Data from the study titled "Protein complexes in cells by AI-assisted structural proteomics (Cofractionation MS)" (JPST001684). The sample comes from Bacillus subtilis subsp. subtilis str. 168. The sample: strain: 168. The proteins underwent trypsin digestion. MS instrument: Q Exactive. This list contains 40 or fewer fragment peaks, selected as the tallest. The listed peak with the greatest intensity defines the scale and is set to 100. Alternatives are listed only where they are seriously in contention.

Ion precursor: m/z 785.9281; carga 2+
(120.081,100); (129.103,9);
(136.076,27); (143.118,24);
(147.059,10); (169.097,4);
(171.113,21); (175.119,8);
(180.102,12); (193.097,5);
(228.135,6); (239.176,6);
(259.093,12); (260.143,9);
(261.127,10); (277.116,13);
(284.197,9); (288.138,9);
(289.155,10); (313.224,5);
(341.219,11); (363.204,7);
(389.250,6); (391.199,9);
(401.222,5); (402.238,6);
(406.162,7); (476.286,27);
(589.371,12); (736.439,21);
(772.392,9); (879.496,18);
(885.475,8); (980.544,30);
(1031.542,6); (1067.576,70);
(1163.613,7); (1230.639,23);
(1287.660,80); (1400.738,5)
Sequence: GLIGYSTE[+14.0157]FLSLTR - 0.90
Mods: methylation on E8 | Monoisotopic mass: 1569.8403 Da | Explained intensity: 73% | Cleavages seen: 11 of 13 | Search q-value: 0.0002 | Stretches of unproven order: G1-L2, L12-T13
Peak labels: [(175.119, "y1"), (389.250, "y3"), (476.286, "y4"), (589.371, "y5"), (736.439, "y6"), (879.496, "y7"), (980.544, "y8"), (1067.576, "y9"), (1230.639, "y10"), (1287.660, "y11"), (1400.738, "y12"), (171.113, "b2"), (284.197, "b3"), (341.219, "b4"), (143.118, "a2"), (313.224, "a4"), (120.081, "imm. F"), (136.076, "imm. Y")]